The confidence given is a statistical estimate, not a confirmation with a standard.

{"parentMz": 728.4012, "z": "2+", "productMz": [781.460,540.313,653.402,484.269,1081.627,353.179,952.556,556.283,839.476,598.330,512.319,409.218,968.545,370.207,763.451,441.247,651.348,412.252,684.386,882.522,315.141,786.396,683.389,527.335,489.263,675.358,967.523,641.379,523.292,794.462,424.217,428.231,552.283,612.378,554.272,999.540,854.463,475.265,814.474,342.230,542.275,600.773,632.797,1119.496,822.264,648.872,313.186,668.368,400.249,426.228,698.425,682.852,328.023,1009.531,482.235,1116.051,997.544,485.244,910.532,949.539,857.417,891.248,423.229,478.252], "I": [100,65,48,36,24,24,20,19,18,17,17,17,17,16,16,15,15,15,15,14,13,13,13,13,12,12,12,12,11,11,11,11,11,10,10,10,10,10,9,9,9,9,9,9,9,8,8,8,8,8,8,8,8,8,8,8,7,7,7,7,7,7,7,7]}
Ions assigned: 489.263 y5 | 675.358 y6 | 370.207 b3 | 441.247 b4 | 540.313 b5 | 653.402 b6 | 781.460 b7 | 967.523 b8 | 997.544 y9-H2O | 353.179 b3-NH3 | 423.229 b4-H2O | 424.217 b4-NH3 | 523.292 b5-NH3 | 763.451 b7-H2O | 949.539 b8-H2O | 512.319 a5 | 313.186 internal LQA | 428.231 internal LQW
ID: QLQAVLQWIAASQ 99%
Mods: none
Molecular formula: C66H106N18O19
Calculated mass: 1454.7882 Da
Explained intensity: 43%
Cleavages seen: 6 of 12
Order not fixed by the main ion series: Q1-Q3, I9-Q13

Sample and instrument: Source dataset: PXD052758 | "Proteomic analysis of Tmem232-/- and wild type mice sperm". The sample was taken from Mus musculus. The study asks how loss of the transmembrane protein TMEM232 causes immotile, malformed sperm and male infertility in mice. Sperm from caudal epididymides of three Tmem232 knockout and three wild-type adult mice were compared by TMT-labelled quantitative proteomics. Experimental condition: material: sperm from caudal epididymis; time: 8 weeks old; multiplexed genotypes: Tmem232 knockout and wild type. The sample was digested using trypsin. These spectra were measured on timsTOF Pro. Peaks come from MaxQuant's processed lists, in which most multiply charged fragments are given as 1+.